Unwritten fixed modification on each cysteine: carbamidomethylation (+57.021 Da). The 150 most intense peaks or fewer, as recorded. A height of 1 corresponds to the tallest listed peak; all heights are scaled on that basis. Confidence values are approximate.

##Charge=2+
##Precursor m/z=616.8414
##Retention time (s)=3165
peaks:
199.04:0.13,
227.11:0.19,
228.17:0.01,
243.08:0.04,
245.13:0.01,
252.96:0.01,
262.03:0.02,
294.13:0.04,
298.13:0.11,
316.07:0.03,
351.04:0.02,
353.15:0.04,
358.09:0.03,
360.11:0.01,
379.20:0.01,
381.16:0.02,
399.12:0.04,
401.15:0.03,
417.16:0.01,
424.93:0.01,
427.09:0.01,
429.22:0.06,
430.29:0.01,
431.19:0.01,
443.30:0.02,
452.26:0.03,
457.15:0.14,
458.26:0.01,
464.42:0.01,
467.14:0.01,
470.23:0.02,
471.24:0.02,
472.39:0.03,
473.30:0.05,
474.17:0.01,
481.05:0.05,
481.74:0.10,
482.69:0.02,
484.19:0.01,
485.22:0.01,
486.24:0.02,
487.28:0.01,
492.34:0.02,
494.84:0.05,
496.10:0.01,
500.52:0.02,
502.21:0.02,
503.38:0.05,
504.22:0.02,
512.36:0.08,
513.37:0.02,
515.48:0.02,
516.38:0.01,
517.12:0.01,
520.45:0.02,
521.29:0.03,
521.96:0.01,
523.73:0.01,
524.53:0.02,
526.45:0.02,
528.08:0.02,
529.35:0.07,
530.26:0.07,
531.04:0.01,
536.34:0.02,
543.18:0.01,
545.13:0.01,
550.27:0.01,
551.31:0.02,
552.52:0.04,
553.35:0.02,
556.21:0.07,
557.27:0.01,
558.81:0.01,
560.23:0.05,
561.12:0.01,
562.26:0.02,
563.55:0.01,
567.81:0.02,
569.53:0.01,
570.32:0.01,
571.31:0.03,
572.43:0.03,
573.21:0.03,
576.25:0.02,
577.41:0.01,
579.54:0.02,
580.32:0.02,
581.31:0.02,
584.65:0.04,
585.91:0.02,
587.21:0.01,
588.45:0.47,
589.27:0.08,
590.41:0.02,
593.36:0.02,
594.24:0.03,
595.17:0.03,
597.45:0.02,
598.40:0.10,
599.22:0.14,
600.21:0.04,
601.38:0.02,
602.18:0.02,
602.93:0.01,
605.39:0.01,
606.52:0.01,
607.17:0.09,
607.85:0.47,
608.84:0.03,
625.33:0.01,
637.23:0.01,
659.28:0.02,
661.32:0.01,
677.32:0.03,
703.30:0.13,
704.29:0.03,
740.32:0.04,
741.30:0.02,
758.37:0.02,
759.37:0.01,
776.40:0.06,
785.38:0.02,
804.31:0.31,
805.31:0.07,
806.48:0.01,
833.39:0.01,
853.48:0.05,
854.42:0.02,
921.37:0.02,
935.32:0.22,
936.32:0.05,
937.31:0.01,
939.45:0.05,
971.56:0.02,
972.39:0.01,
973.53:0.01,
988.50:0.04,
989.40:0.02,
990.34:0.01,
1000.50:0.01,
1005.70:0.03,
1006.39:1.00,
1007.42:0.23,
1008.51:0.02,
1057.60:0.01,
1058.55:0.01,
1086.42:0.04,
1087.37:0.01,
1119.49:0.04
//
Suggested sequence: LLAMTFVYFK (0.99)
Modified residues: none
Theoretical neutral mass: 1231.6675 Da
Precursor error: +0.6 ppm
Explained intensity: 53%
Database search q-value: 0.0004
Measured neutral mass: 1231.668 Da
Termini: one end was not made by the enzyme
Order not fixed by the main ion series: none
Matched peaks:
y2 294.13
y3 457.15
y4 556.21
y5 703.30
y6 804.31
y7 935.32
y8 1006.39
y9 1119.49
y9(2+) 560.23
b2 227.11
b3 298.13
b4 429.22
b5 530.26
b6 677.32
b7 776.40
b8 939.45
b9 1086.42
y8-H2O 988.50
b7-H2O 758.37
b8-H2O 921.37
a2 199.04
a4 401.15
a5 502.21
prec-H2O(2+) 607.85
b4 iso1 430.29
y3 iso1 458.26
y4 iso1 557.27
y5 iso1 704.29
y6 iso1 805.31
y7 iso1 936.32
y8 iso1 1007.42
b9 iso1 1087.37

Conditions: Recorded for this sample: run type: standard; material: synthetic tryptic peptide pool. Fragmentation by CID; spectra measured on Orbitrap Fusion ETD. Low-resolution MS/MS; allow 0.5 m/z on fragment masses. Sample: chemically synthesised peptides.